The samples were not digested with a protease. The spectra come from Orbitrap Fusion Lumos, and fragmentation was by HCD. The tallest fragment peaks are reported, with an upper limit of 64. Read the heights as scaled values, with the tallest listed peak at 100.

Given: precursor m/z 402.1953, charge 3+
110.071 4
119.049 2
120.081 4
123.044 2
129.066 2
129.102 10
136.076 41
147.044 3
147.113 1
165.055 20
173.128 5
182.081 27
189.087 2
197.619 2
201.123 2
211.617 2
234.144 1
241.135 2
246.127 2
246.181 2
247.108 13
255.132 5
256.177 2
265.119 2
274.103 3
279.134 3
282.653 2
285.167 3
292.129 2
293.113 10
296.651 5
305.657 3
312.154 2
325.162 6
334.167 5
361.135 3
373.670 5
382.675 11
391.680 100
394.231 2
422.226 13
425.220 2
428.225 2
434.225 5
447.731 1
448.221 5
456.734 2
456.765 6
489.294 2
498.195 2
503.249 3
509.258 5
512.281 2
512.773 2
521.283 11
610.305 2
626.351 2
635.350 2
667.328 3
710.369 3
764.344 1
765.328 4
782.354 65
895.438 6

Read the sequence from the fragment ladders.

Precursor neutral mass is 1203.564 Da (m/z 402.1953, charge state 3+).

b fragments, read from the N-terminus, starting with one proton (1.007):
b2 285.167: +284.160 = perhaps Q + R (order unknown)
b3 422.226: +137.059 = H
b4 509.258: +87.032 = S
b5 610.305: +101.047 = T
b6 667.328: +57.023 = G
b7 782.354: +115.026 = D
b8 895.438: +113.084 = L/I
Beyond the last b ion, up to the whole peptide (MH+, less water): 291.12 = perhaps Q + Y (order unknown)

That gives (284.160 Da)HSTGDL(291.12 Da); these steps do not settle the rest. Any L could be I.

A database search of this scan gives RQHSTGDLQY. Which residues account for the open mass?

The gap of 284.160 is RQ, calculated 284.160.
The gap of 291.12 is QY, calculated 291.122.
The peptide's calculated mass is 1203.563 Da.

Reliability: firm, 99%
Annotated peaks:
Imm-H	110.071
Imm-Y	136.076
y1	182.081
int ST	189.087
b3^2	211.617
b4-18^2	246.127
b4^2	255.132
int TGD	274.103
b2	285.167
y2-18	292.129
y2-17	293.113
b5-18^2	296.651
b5^2	305.657
b6-18^2	325.162
b6^2	334.167
int STGD	361.135
b7-18^2	382.675
b7^2	391.680
a3	394.231
b3	422.226
b8^2	448.221
b9-18^2	503.249
b4	509.258
b5	610.305
b6	667.328
b7-18	764.344
b7-17	765.328
b7	782.354
b8	895.438